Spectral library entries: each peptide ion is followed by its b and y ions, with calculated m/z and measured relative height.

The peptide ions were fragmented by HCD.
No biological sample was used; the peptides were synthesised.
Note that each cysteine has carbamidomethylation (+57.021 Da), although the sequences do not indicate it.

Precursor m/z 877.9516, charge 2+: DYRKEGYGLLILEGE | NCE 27
148.060 5 y1
205.082 10 y2
279.098 2 b2
334.124 13 y3
435.199 5 b3
447.209 27 y4
485.225 1 b8^2
541.767 17 b9^2
560.293 11 y5
563.294 5 b4
598.309 80 b10^2
654.851 100 b11^2
673.377 4 y6
692.336 12 b5
711.393 43 b12^2
749.358 5 b6
775.914 60 b13^2
804.425 18 b14^2
820.438 36 y14^2
912.421 11 b7
969.442 4 b8
1063.567 2 y10
1082.526 16 b9
1195.611 25 b10
1308.695 25 b11
1421.779 5 b12

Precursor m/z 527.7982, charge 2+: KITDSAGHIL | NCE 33
242.186 15 b2
245.186 17 y2
382.245 8 y3
405.709 100 b8^2
439.266 6 y4
458.261 6 b4
462.251 15 b9^2
510.303 4 y5
597.336 18 y6
673.352 41 b7
712.362 10 y7
810.410 68 b8
813.410 77 y8
926.494 23 y9

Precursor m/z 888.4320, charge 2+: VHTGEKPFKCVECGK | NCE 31
147.113 3 y1
204.134 11 y2
237.135 100 b2
338.182 30 b3
364.165 46 y3
395.204 5 b4
493.208 24 y4
524.246 21 b5
592.276 8 y5
626.812 3 y10^2
642.332 3 b11^2
652.341 31 b6
706.853 3 b12^2
719.844 4 y12^2
752.307 20 y6
770.368 44 y13^2
786.869 7 b13^2
815.379 7 b14^2
838.898 27 y14^2
1024.557 6 b9
1027.470 5 y8
1124.523 65 y9
1252.618 12 y10
1283.656 6 b11
1381.660 3 y11
1412.699 16 b12
1438.682 18 y12
1539.729 29 y13

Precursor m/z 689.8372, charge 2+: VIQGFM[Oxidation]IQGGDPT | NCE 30
120.066 1 y1
213.160 5 b2
217.118 100 y2
332.145 4 y3
341.218 4 b3
398.240 3 b4
446.188 3 y5
545.308 3 b5
574.247 4 y6
687.331 1 y7
692.344 9 b6
805.428 5 b7
933.486 3 b8
1162.556 3 b11

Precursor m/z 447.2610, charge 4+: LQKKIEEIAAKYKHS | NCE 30
106.050 30 y1
242.150 42 b2
243.109 79 y2
267.637 15 y4^2
306.216 9 b5^2
331.685 9 y5^2
367.203 15 y6^2
371.204 12 y3
402.722 27 y7^2
430.235 6 y11^3
435.258 12 b7^2
459.264 24 y8^2
472.933 9 y12^3
491.800 18 b8^2
498.340 9 b4
515.312 12 b13^3
515.631 100 y13^3
523.785 18 y9^2
527.319 12 b9^2
534.267 45 y4
558.318 30 y14^3
560.998 6 b14^3
562.837 6 b10^2
588.306 24 y10^2
644.848 21 y11^2
662.362 18 y5
708.896 24 y12^2
733.399 21 y6
804.436 21 y7
869.509 6 b7
1046.563 3 y9

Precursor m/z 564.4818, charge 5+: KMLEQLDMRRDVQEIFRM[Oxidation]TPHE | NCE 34
148.060 100 y1
260.143 5 b2
285.119 16 y2
373.227 3 b3
382.172 17 y3
472.908 5 b11^3
483.220 1 y4
502.269 3 b4
505.931 4 b12^3
523.758 5 y8^2
573.294 1 b9^2
591.631 4 b14^3
629.326 4 b15^3
630.328 12 b5
652.309 3 y10^2
654.321 8 y15^3
678.348 5 b16^3
701.843 5 y11^2
730.358 4 y17^3
758.392 5 b12^2
816.058 4 y19^3
858.439 13 b7

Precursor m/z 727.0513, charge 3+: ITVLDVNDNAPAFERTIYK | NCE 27
147.113 3 y1
215.139 34 b2
310.176 12 y2
314.207 11 b3
423.260 1 y3
427.292 2 b4
524.308 3 y4
542.318 4 b5
562.809 10 y9^2
598.327 3 y10^2
655.349 10 y11^2
680.409 4 y5
712.862 9 y12^2
769.884 36 y13^2
809.452 3 y6
819.418 37 y14^2
876.931 93 y15^2
933.473 100 y16^2
956.520 3 y7
983.007 81 y17^2
1027.557 2 y8
1033.531 31 y18^2
1124.610 30 y9
1195.647 4 y10
1309.690 6 y11
1424.717 2 y12
1538.760 3 y13
1655.839 1 b15

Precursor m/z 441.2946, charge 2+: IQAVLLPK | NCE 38
147.113 13 y1
242.150 16 b2
244.166 100 y2
285.205 5 y5^2
313.187 9 b3
357.250 16 y3
412.255 12 b4
470.334 6 y4
525.340 2 b5
569.402 3 y5
640.439 7 y6
768.498 2 y7

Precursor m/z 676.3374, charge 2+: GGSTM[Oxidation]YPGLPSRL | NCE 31
202.082 1 b3
288.203 1 y2
303.130 1 b4
370.227 3 y7^2
375.235 2 y3
450.165 5 b5
451.758 2 y8^2
472.288 45 y4
575.800 1 y10^2
585.372 3 y5
613.229 5 b6
642.393 7 y6
739.446 100 y7
880.387 4 b9
902.509 26 y8
1049.545 5 y9